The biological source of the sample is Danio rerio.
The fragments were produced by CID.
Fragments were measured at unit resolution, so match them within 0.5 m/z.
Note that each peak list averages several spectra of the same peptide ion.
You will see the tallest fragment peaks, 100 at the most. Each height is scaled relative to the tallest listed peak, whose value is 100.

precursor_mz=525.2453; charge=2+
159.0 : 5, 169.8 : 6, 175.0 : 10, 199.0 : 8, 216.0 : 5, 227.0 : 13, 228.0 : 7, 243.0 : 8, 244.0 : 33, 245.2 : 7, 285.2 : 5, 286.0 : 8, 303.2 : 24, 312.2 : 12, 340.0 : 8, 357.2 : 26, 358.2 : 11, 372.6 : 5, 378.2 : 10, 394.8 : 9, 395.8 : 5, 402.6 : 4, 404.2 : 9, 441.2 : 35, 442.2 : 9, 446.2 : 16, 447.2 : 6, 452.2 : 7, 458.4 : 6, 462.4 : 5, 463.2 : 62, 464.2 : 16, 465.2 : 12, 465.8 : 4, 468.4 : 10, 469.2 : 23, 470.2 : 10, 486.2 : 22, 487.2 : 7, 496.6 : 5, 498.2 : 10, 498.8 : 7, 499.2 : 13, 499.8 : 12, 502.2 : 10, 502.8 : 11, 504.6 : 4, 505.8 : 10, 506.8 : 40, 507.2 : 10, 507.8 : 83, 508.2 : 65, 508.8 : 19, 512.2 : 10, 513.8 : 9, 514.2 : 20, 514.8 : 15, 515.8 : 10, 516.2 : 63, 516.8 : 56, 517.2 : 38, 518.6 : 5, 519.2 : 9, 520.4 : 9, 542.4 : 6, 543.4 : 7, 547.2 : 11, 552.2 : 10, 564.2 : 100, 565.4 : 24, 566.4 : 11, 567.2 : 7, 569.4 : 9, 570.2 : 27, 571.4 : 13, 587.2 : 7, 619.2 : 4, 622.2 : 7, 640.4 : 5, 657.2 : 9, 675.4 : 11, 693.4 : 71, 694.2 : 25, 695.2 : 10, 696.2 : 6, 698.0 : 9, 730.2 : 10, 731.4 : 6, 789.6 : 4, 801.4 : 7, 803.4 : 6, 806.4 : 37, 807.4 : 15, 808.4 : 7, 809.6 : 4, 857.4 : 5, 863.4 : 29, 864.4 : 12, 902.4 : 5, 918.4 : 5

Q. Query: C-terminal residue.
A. It is arginine (R).

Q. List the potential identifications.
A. WGLETC[Carbamidomethyl]QR, 99%

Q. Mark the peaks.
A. 175.0 = y1, 303.2 = y2, 463.2 = y3, 564.2 = y4, 693.4 = y5, 806.4 = y6, 863.4 = y7, 244.0 = b2, 357.2 = b3, 486.2 = b4, 587.2 = b5, 285.2 = y2-H2O, 446.2 = y3-NH3, 547.2 = y4-NH3, 857.4 = b7-H2O, 516.2 = p-H2O++, 447.2 = y3-NH3 isotope, 464.2 = y3 isotope, 487.2 = b4 isotope, 807.4 = y6 isotope, 864.4 = y7 isotope

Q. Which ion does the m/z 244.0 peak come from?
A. The signal at m/z 244.0 is annotated b2: the first 2 residues (WG), charge 1+.